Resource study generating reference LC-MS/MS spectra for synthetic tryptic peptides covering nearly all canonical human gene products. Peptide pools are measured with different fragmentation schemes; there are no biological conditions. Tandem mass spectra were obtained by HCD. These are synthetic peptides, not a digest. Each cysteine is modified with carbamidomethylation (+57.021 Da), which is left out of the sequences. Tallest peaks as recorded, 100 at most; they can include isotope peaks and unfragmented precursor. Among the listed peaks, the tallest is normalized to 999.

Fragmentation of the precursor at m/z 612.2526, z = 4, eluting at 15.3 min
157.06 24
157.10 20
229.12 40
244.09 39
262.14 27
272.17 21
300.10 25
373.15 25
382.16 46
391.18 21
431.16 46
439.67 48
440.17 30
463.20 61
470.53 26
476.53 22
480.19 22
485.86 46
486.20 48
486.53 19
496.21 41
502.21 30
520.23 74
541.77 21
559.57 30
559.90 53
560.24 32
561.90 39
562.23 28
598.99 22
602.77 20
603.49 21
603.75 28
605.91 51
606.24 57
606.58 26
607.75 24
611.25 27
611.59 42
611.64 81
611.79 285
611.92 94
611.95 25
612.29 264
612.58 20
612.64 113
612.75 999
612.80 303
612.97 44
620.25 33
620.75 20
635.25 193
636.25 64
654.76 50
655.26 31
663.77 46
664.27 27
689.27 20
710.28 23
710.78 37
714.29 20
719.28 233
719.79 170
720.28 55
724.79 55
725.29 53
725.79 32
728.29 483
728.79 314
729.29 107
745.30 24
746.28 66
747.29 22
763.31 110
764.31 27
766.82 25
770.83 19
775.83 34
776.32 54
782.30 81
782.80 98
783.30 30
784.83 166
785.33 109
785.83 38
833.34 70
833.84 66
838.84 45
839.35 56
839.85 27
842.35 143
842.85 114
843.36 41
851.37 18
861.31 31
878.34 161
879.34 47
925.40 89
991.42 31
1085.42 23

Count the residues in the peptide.
The peptide is 20 residues long.

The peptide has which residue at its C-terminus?
Lysine (K)

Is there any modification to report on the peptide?
Nope.

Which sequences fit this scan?
ESHQENEDRNSELDQDEEDK
Reliability: high, 99%

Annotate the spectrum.
229.12 internal LD, 244.09 internal EN, 262.14 y2+, 373.15 y6-H2O++, 382.16 y6++, 391.18 y3+, 431.16 y7-NH3++, 439.67 y7++, 440.17 y7++ M+1, 485.86 b12+++, 486.20 b12+++ M+1, 486.53 b12+++ M+2, 496.21 y8++, 502.21 y4-H2O+, 520.23 y4+, 561.90 b14+++, 562.23 b14+++ M+1, 607.75 precursor-H2O++++, 620.25 b10++, 620.75 b10++ M+1, 635.25 y5+, 636.25 y5+ M+1, 654.76 b11-H2O++, 655.26 b11-H2O++ M+1, 663.77 b11++, 664.27 b11++ M+1, 719.28 b12-H2O++, 719.79 b12-H2O++ M+1, 720.28 b12-H2O++ M+2, 728.29 b12++, 728.79 b12++ M+1, 729.29 b12++ M+2, 745.30 y6-H2O+, 746.28 y6-NH3+, 747.29 y6-NH3+ M+1, 763.31 y6+, 764.31 y6+ M+1, 775.83 b13-H2O++, 776.32 b13-NH3++, 784.83 b13++, 785.33 b13++ M+1, 785.83 b13++ M+2, 833.34 b14-H2O++, 833.84 b14-H2O++ M+1, 842.35 b14++, 842.85 b14++ M+1, 861.31 y7-NH3+, 878.34 y7+, 879.34 y7+ M+1, 991.42 y8+